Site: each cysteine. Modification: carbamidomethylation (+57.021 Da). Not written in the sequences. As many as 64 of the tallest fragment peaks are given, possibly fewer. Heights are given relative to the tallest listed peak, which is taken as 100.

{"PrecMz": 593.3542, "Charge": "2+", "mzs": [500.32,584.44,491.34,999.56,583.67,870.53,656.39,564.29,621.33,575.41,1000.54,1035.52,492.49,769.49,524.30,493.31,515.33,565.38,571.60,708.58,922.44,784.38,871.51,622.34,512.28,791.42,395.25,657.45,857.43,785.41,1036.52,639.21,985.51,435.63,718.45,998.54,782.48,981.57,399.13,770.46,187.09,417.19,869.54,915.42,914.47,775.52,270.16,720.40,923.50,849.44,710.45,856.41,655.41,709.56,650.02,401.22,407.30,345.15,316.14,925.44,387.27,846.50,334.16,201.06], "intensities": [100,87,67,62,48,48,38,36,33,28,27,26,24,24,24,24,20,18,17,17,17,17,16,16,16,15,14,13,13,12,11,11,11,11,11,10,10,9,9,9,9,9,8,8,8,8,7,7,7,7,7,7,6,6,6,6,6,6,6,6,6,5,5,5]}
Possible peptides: {"SVETLK[+4.0251]EMIK[+4.0251]": 0.99}
PTMs: a SILAC label on K6 and a SILAC label on K10; Formula: C51H84[2H]8N12O17S; Theoretical neutral mass: 1184.6926 Da; Matched intensity: 56%; Bond coverage: 8 of 9; Protein: Pyruvate kinase PKM (PKM, P14618); Residues: 57-66; Protein's organism: Homo sapiens; Measured neutral mass: 1184.694 Da; Residues the ladder does not order: S1-V2
Identified fragments:
395.25  y3+
524.30  y4+
656.39  y5+
769.49  y6+
870.53  y7+
999.56  y8+
500.32  y8++
187.09  b2+
316.14  b3+
417.19  b4+
791.42  b7+
922.44  b8+
1035.52  b9+
981.57  y8-H2O+
491.34  y8-H2O++
399.13  b4-H2O+
512.28  b5-H2O+
584.44  p-H2O++
657.45  y5+ isotope
770.46  y6+ isotope
871.51  y7+ isotope
923.50  b8+ isotope
1000.54  y8+ isotope
1036.52  b9+ isotope

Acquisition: The sample was sourced from Homo sapiens. SILAC-labelled 293T cells transfected with tagged constructs; streptavidin affinity purification; pooled samples on SDS-PAGE, in-gel trypsin digestion; nanoLC C18 reversed phase, Orbitrap Velos Pro, data-dependent Top20 CID. Sample conditions: strain: 293T; material: cell lysate; extract: streptavidin affinity purification. Digestion: trypsin. Acquired on LTQ Orbitrap Velos. Expect fragment mass errors of up to 0.5 m/z.